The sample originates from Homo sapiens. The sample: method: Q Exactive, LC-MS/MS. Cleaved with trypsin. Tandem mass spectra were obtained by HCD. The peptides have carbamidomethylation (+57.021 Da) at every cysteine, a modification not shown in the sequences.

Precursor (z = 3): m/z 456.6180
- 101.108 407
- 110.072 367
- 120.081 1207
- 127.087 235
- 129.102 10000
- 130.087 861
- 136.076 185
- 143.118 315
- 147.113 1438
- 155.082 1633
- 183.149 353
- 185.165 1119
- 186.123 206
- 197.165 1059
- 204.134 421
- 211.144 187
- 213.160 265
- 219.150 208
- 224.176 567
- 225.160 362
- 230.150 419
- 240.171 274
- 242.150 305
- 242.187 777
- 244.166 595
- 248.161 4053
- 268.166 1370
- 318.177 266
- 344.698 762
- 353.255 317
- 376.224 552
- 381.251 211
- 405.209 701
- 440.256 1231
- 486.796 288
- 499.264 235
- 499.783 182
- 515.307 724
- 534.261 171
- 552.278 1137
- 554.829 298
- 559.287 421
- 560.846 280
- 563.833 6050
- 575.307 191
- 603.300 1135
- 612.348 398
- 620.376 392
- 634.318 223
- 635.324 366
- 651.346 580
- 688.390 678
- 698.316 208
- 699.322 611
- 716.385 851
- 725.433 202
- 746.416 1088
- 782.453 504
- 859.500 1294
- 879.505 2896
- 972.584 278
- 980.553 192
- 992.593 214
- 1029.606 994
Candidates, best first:
#1 KLPGIIGRIGDTK: 0.99
Explained intensity: 58%
Backbone bonds with an ion: 8 of 12
Organism: Homo sapiens
Peak labels: y1-H2O (129.102), y11^2+ (563.833), y2 (248.161), y1 (147.113), internal LPG (268.166), y8 (859.500), y7 (746.416), y10 (1029.606), y1-NH3 (130.087), b2 (242.187), y10^2+ (515.307), b2-H2O (224.176), y11^3+ (376.224), y2-H2O (230.150), a1 (101.108), y12^2+ (620.376), b2-NH3 (225.160), y11-H2O^2+ (554.829), y9^2+ (486.796), b11^2+ (560.846), y9 (972.584), internal LPGI (381.251)